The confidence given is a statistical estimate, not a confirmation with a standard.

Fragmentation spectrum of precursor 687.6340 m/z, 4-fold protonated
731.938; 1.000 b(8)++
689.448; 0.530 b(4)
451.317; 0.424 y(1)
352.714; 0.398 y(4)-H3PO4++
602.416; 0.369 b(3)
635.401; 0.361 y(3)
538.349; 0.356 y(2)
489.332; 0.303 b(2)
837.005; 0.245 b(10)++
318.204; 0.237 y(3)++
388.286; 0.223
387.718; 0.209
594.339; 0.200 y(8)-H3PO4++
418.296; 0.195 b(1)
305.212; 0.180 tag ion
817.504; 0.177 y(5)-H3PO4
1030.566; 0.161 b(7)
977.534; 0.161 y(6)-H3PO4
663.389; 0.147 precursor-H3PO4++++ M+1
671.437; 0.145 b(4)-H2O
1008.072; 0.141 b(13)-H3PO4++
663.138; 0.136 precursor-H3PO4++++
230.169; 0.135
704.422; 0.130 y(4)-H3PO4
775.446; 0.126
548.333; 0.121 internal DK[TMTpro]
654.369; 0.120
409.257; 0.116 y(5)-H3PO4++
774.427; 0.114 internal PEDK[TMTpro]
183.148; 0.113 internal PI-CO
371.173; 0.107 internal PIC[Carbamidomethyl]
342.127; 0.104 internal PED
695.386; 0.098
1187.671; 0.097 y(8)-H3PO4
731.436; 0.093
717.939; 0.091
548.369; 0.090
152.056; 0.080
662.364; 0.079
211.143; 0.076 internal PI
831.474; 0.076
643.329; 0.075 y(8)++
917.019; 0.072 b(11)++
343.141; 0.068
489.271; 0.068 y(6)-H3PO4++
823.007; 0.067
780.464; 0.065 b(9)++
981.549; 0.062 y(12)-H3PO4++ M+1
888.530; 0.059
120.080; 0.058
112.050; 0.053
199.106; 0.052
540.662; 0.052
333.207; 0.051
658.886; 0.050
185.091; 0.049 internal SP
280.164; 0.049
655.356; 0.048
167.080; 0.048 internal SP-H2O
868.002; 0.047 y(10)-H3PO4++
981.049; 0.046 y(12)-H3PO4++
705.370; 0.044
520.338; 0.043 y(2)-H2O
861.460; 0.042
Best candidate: [TMTpro]-LALSPEDK[TMTpro]PIC[Carbamidomethyl]LS[Phospho]PSK[TMTpro]
Match probability: 99%
Next best: none in contention
Chemical formula: C101[13C]21H207N22[15N]6O37PS; Theoretical neutral mass: 2746.5162 Da; Mass error: -3.4 ppm; Precursor neutral mass: 2746.507 Da

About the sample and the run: Digestion enzyme: trypsin. Fragmentation = HCD.